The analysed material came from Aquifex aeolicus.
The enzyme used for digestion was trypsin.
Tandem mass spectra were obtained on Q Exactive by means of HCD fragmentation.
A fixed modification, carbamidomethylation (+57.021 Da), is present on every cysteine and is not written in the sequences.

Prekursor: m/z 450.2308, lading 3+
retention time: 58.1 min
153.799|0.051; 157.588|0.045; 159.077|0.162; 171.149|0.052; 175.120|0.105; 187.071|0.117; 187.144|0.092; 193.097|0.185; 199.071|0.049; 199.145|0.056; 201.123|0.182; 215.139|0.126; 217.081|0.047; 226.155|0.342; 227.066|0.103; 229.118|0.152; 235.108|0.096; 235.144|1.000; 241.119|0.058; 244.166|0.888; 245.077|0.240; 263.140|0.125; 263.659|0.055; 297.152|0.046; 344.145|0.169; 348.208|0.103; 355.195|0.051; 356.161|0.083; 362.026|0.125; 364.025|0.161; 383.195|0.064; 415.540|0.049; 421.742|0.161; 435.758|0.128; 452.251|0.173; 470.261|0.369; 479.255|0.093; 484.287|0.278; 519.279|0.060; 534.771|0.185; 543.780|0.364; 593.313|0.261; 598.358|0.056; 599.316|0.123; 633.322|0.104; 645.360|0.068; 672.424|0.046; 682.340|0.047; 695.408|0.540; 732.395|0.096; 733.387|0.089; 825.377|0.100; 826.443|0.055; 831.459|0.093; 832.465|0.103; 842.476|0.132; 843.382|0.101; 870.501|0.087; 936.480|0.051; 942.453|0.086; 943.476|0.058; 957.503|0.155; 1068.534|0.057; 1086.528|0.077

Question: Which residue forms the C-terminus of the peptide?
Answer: Lysine, written K.

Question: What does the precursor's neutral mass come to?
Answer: Multiplying (m/z − 1.00728) by 3 gives a neutral mass of 1347.671 Da.

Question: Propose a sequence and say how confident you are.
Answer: YVEDFPKPEPK
Assignment confidence: very strong, 99%
Next best: none found

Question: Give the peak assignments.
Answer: 201.123 = internal VE-CO | 217.081 = internal ED-CO | 226.155 = y2-H2O | 227.066 = internal ED-H2O | 229.118 = internal VE | 235.144 = a2 | 244.166 = y2 | 245.077 = internal ED | 263.140 = b2 | 344.145 = internal VED | 348.208 = y6²⁺ | 355.195 = y3-H2O | 421.742 = y7²⁺ | 452.251 = y4-H2O | 470.261 = y4 | 479.255 = y8²⁺ | 534.771 = y9-H2O²⁺ | 543.780 = y9²⁺ | 593.313 = y10²⁺ | 598.358 = y5 | 695.408 = y6 | 842.476 = y7 | 957.503 = y8 | 1068.534 = y9-H2O

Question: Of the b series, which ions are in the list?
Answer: b2.

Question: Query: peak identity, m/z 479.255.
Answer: That's y8²⁺ at m/z 479.255, in other words the last 8 residues (DFPKPEPK), charge 2+.